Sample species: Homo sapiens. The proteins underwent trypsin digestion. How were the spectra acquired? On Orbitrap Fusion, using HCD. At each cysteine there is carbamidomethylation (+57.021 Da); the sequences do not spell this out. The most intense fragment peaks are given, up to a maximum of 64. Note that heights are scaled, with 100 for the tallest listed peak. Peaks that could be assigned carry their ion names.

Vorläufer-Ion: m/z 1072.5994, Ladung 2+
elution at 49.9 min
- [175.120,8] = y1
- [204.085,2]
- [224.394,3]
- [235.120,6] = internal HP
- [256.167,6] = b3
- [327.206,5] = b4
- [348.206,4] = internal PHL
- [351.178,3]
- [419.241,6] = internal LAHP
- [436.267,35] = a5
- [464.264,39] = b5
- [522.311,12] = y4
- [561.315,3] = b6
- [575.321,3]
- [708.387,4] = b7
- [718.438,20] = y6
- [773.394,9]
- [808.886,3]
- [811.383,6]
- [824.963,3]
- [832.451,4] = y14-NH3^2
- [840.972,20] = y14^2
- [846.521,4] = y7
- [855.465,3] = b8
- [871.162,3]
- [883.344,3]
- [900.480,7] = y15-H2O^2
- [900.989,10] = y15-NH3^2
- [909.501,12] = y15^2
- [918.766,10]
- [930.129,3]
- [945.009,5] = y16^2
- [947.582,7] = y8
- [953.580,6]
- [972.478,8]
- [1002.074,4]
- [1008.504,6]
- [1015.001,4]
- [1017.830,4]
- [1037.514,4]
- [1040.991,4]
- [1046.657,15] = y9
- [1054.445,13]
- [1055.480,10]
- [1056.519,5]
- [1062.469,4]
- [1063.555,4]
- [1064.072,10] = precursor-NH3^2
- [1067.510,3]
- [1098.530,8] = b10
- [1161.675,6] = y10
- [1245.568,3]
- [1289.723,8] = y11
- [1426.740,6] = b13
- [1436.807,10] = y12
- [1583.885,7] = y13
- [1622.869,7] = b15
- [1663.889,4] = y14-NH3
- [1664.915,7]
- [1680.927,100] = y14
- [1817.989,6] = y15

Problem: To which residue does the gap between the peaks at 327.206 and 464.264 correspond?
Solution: Measured gap 137.058 versus residue mass 137.059: a match to histidine (H).

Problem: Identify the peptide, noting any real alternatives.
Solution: AALAHPFFQDVTKPVPHLR
Assignment confidence: confident, 99%
Runners-up: none found